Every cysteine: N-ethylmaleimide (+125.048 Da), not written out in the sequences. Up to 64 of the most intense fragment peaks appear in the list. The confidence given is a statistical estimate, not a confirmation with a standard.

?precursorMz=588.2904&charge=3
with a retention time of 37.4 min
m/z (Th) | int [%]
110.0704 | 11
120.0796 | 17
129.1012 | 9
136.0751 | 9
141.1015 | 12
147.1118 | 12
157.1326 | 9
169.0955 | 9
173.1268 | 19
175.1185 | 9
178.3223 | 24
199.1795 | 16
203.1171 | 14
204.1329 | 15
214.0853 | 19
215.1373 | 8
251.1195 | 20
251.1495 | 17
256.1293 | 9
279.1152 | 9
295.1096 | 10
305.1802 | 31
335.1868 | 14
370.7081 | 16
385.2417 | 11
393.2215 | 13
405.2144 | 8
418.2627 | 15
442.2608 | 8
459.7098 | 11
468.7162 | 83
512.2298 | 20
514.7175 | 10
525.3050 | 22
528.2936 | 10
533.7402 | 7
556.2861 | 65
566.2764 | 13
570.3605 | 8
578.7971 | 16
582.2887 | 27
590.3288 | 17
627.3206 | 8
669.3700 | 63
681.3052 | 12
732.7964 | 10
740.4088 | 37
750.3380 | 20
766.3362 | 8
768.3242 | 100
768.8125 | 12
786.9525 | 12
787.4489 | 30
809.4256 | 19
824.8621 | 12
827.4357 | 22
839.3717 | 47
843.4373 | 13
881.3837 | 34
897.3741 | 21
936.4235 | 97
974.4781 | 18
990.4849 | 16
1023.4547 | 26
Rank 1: HLAAYIASPASDSASSSK
Certainty: high, 99%
PTMs: none
Chemical formula: C75H119N21O28
Theoretical neutral mass: 1761.8533 Da
Bond coverage: 11 of 17
Termini: one end was not made by the enzyme
Residues the ladder does not order: H1-L2, S13-S17
Peak labels: 768.3242 -> y8, 936.4235 -> y10, 468.7162 -> y10++, 556.2861 -> b5, 669.3700 -> b6, 839.3717 -> y9, 740.4088 -> b7, 582.2887 -> p-H2O+++, 1023.4547 -> y11, 827.4357 -> b8, 512.2298 -> y11++, 750.3380 -> y8-H2O, 809.4256 -> b8-H2O, 251.1495 -> b2, 370.7081 -> b7++, 335.1868 -> b6++, 566.2764 -> y6, 393.2215 -> b4, 141.1015 -> internal-PA-CO, 681.3052 -> y7, 147.1118 -> y1, 110.0704 -> immonium H, 459.7098 -> y10-H2O++, 528.2936 -> a5, 256.1293 -> internal-ASP, 129.1012 -> y1-H2O, 169.0955 -> internal-PA, 136.0751 -> immonium Y, 405.2144 -> b8-H2O++

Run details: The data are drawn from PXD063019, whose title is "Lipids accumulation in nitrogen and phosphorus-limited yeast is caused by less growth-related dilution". The study's record names Yarrowia lipolytica and Rhodotorula toruloides. The proteins had been digested by trypsin. Fragment ions were generated by HCD.